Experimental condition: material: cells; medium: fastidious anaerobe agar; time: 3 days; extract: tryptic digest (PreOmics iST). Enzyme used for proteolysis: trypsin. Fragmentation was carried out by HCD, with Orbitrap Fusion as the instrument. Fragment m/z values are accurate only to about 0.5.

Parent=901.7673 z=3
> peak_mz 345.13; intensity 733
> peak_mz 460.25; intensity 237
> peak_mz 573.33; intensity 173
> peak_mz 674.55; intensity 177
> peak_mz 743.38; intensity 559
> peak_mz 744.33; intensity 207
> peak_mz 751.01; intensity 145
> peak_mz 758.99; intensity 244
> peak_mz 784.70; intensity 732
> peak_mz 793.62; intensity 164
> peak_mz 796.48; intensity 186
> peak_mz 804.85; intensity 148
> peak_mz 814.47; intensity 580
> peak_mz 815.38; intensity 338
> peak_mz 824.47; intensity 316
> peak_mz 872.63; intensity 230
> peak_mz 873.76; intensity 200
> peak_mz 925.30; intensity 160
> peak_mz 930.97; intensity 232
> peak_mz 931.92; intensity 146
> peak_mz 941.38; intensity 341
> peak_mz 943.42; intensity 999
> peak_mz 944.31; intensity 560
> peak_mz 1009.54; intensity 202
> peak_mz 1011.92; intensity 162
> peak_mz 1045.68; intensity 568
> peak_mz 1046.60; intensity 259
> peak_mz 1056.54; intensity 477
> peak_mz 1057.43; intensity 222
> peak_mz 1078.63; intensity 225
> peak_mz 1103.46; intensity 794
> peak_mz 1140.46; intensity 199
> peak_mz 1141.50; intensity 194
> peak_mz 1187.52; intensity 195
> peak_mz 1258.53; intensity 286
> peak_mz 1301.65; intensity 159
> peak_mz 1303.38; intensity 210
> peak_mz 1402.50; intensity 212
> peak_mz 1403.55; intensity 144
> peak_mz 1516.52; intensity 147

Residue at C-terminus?
Lysine, i.e. K.

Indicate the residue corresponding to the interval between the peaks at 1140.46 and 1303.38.
Here the gap is 162.92, a match for tyrosine (Y) with its residue mass of 163.06.

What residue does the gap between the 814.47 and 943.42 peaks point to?
A difference of 128.95 is observed; it matches glutamate (E), residue mass 129.04.

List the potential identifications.
GMGFDAFREEYVNMIEAGIIDPTK (prob. 0.99)

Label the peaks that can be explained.
y(3) = 345.13; y(4) = 460.25; y(5) = 573.33; y(7) = 743.38; y(7) isotope = 744.33; b(13)^2 = 758.99; y(8)-H2O = 796.48; y(8) = 814.47; y(8) isotope = 815.38; b(14)^2 = 824.47; y(9) = 943.42; y(9) isotope = 944.31; b(18)^2 = 1009.54; y(10) = 1056.54; y(10) isotope = 1057.43; b(10) = 1140.46; y(11) = 1187.52; y(22)^2 = 1258.53; y(12) = 1301.65; b(11) = 1303.38; b(12) = 1402.50; b(12) isotope = 1403.55; b(13) = 1516.52

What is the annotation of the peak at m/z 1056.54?
The signal at m/z 1056.54 corresponds to y(10), namely the last 10 residues (IEAGIIDPTK), charge 1+.

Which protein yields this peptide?
Chaperonin GroEL (groEL, D6GT67), residues 474 to 497.

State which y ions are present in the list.
y3, y4, y5, y7, y8, y9, y10, y11, y12 and y22.